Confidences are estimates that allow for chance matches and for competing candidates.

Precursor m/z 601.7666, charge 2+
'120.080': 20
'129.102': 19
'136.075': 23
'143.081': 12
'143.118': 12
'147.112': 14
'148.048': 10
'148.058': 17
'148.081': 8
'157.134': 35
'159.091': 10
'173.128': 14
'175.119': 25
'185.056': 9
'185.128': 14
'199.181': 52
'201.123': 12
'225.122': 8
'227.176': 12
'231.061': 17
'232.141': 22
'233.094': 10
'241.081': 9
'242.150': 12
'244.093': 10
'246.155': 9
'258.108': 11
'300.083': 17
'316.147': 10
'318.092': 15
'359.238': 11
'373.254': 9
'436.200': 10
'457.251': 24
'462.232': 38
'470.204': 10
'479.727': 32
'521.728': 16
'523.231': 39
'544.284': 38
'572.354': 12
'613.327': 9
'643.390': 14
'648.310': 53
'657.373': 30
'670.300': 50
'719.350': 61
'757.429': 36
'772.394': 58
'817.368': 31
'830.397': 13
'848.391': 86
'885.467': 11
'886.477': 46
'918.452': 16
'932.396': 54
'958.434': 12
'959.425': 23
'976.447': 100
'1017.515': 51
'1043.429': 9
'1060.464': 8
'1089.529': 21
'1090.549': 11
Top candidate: AAQDFFSTC(+57.02)R
Estimated confidence: 99%
Alternative assignments: none
Mods: carbamidomethylation on C9 | Formula: C51H75N15O17S | Calculated monoisotopic mass: 1201.5186 Da | Precursor error: +0.0 ppm | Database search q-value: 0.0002 | Taxon: Homo sapiens
Identified fragments: 120.080 is imm(F); 143.081 is b(2)+; 175.119 is y(1)+; 436.200 is y(3)+; 521.728 is y(8)-H2O++; 523.231 is y(4)+; 670.300 is y(5)+; 817.368 is y(6)+; 932.396 is y(7)+; 1043.429 is y(8)-NH3+; 1060.464 is y(8)+
Probable co-eluting peptide: ILQEAWTEGR (2+, m/z 601.81): 227.176 is b(2)+; 232.141 is y(2)+; 462.232 is y(4)+; 648.310 is y(5)+; 719.350 is y(6)+; 848.391 is y(7)+; 976.447 is y(8)+; 1089.529 is y(9)+

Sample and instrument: The specimen is from Homo sapiens. Experimental condition: strain: HEK293T; material: cells; genotype: 3x-FLAG-viperin overexpression; treatment: anti-FLAG pull-down; extract: anti-FLAG immunoprecipitation. Digestion protease: trypsin. Note that the data were acquired on Orbitrap Fusion with HCD fragmentation.